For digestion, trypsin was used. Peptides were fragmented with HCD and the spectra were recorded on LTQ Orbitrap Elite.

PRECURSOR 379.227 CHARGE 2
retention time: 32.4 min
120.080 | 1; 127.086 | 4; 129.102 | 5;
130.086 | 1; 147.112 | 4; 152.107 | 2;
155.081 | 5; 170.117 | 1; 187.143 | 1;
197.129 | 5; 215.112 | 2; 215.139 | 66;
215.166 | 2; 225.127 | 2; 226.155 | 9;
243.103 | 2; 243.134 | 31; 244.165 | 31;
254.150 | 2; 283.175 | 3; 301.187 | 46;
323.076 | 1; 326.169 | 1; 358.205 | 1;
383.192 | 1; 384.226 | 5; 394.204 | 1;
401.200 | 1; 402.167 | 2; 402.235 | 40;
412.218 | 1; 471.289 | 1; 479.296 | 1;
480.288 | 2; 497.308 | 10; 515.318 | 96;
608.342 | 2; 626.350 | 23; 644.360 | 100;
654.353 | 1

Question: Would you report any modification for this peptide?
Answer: Nope.

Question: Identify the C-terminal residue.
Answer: Lysine, K.

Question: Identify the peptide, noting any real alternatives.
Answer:
1. LELTGPK (confidence 99%)

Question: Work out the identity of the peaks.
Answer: 127.086 = int. GP-CO | 129.102 = y1-H2O | 130.086 = y1-NH3 | 147.112 = y1 | 155.081 = int. GP | 215.139 = a2 | 225.127 = b2-H2O | 226.155 = y2-H2O | 243.134 = b2 | 244.165 = y2 | 283.175 = y3-H2O | 301.187 = y3 | 384.226 = y4-H2O | 401.200 = int. ELTG | 402.235 = y4 | 497.308 = y5-H2O | 515.318 = y5 | 626.350 = y6-H2O | 644.360 = y6

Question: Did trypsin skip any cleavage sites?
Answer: None present.

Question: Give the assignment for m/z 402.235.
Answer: m/z 402.235 represents y4, namely the last 4 residues (TGPK), charge 1+.

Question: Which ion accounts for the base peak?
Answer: The peak at m/z 644.360 is the ion y6, which here means the last 6 residues (ELTGPK), charge 1+.

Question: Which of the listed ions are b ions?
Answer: b2.